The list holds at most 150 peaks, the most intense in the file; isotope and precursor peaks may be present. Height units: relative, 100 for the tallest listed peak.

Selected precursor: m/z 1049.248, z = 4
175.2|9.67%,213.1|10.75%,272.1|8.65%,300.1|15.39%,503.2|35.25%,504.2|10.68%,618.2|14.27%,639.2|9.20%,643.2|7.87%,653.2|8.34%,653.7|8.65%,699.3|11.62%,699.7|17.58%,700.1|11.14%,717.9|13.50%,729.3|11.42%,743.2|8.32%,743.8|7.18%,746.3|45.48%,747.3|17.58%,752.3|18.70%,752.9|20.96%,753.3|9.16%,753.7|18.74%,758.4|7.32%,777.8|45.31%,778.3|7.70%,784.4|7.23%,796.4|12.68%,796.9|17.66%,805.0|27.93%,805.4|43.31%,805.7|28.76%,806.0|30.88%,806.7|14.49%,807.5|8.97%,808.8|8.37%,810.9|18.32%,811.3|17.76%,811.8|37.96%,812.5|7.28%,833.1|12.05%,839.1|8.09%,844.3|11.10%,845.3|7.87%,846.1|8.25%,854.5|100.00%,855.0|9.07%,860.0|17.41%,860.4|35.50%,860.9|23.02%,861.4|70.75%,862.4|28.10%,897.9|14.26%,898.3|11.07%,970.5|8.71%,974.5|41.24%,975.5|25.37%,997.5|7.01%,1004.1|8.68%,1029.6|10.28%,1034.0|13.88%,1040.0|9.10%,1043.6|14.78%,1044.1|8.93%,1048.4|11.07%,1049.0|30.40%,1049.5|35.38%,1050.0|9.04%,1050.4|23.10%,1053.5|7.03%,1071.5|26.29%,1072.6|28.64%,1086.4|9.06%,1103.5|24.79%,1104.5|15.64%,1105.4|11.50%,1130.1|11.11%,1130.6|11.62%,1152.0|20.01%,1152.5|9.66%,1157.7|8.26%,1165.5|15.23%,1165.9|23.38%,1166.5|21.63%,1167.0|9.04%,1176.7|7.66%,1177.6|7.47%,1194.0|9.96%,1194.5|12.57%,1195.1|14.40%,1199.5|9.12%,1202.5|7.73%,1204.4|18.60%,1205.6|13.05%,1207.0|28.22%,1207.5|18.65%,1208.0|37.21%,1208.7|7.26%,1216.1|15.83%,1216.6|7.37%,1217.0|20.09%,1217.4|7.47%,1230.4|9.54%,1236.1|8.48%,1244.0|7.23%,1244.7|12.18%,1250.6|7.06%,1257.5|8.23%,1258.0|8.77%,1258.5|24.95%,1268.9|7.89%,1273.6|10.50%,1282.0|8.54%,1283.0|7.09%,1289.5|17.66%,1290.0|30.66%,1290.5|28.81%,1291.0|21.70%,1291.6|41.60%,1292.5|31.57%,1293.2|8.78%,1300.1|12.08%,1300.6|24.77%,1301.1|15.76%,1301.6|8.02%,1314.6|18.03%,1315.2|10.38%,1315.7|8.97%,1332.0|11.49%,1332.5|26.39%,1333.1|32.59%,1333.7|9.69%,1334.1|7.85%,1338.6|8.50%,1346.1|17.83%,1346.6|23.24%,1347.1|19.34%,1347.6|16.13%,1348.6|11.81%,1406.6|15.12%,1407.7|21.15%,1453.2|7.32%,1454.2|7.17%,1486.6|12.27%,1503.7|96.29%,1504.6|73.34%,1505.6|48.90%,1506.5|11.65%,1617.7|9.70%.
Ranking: {"EQGLRDIASTPHELYRNDYATM[Oxidation]LPDSTEIDQDTINR": 0.98}
Mods: oxidation on M22; Formula: C176H277N51O66S; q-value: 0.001; From protein: Collagen alpha-2(VI) chain (COL6A2, P12110); Location: 198-233; Order not shown by the fragments: E1-D6, I7-S9, P11-H12, L14-Y19, T33-N35
Fragment assignments:
y1: 175.2
y2-NH3: 272.1
y4: 503.2
y4 iso1: 504.2
y5: 618.2
b12^2+: 653.2
b6: 699.3
b13^2+: 717.9
y6-NH3: 729.3
y6: 746.3
y6 iso1: 747.3
b20^3+: 777.8
a7: 784.4
y7-NH3: 844.3
b22^3+: 860.4
y7: 861.4
y7 iso1: 862.4
b9: 970.5
y8: 974.5
y8 iso1: 975.5
b26^3+: 997.5
b10-H2O: 1053.5
b10: 1071.5
y9-NH3: 1086.4
y9: 1103.5
y9 iso1: 1104.5
b19^2+: 1130.1
b20^2+: 1165.5
b21^2+: 1216.1
y11-H2O: 1273.6
b22^2+: 1290.0
y11: 1291.6
y11 iso1: 1292.5
b23^2+: 1346.6
y12: 1406.6
y13-NH3 or b26-H2O^2+: 1486.6
y13: 1503.7
y13 iso1: 1504.6

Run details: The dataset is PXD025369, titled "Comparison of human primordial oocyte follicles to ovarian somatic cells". Organism: Homo sapiens. Experimental condition: clinical group: ovarian surgery patients. enzyme=trypsin. MS/MS on Orbitrap Eclipse, fragmentation by HCD. Fragment tolerance: 0.5 m/z.